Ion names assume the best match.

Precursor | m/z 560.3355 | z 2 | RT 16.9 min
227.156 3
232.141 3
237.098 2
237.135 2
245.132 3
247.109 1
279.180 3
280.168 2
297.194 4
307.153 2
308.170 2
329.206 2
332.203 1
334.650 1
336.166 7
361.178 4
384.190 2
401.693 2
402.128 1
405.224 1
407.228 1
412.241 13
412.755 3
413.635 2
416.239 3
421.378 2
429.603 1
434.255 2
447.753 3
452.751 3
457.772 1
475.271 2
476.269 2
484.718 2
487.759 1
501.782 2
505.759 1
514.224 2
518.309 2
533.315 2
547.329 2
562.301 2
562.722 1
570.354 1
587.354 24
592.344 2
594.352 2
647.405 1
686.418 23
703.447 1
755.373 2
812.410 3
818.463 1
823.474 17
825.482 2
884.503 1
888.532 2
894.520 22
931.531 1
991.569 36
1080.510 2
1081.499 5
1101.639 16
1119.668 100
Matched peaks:
- 1119.67: p
- 991.57: y9
- 587.35: y5
- 686.42: y6
- 894.52: y8
- 823.47: y7
- 412.24: y7(2+)
- 361.18: y3
- 297.19: b3
- 279.18: b3-18
- 447.75: y8(2+)
- 232.14: y2
- 416.24: b4-18
- 434.26: b4
- 280.17: b3-17
- 518.31: int(PAHVL)
- 533.32: b5
- 888.53: b8
- 237.14: int(HV)
- 308.17: int(AHV)
- 405.22: int(PAHV)
Call: KPAHVLIEGR
Estimated confidence: 0.99
Formula: C50H86N16O13
Monoisotopic mass: 1118.6560 Da
Intensity explained: 73%
Bond coverage: 7 of 9
Protein match: Bifunctional NAD(P)H-hydrate repair enzyme (nnrE, A0A0H3C9N6)
Organism: Caulobacter vibrioides
Precursor neutral mass: 1118.656 Da

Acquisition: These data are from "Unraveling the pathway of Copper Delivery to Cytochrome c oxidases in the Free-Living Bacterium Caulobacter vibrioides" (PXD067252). Organism: Caulobacter vibrioides NA1000. Recorded for this sample: strain: NA1000; material: whole cells. Peptides were produced with trypsin as the protease. The measurements were made on timsTOF Pro.